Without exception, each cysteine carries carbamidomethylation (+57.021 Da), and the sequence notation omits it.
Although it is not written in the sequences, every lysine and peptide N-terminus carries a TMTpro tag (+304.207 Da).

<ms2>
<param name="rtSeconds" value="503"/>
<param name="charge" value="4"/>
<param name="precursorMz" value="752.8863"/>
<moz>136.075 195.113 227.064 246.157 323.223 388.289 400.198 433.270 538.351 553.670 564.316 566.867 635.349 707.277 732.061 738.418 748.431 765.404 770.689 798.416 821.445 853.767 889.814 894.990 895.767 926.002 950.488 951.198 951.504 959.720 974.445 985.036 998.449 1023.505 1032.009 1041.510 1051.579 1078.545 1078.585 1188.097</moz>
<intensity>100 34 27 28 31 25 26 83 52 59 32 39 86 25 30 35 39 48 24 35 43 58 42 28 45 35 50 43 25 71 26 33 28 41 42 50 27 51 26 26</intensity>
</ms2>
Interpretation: QMAYENLNDKDQELGEYLAR (probable, 90%)
Monoisotopic mass: 3007.5206 Da
Matched intensity: 36%
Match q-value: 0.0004
Neutral mass: 3007.516 Da
Order not fixed by the main ion series: E5-N6, L7-D11, L14-L18, A19-R20
Fragment ions: 246.157: y2 | 821.445: y7 | 950.488: y8 | 1078.545: y9 | 433.270: b1 | 564.316: b2 | 635.349: b3 | 798.416: b4 | 1041.510: b6 | 1023.505: b6-H2O | 136.075: imm. Y

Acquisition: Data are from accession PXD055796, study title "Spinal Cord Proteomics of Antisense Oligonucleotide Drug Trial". The sample comes from Homo sapiens. Sample details: run type: fraction series; material: spinal cord tissue; extract: high-pH reversed-phase peptide fraction; fraction: 62. Proteolysis was carried out with trypsin. Instrument and fragmentation method: Orbitrap Astral, HCD.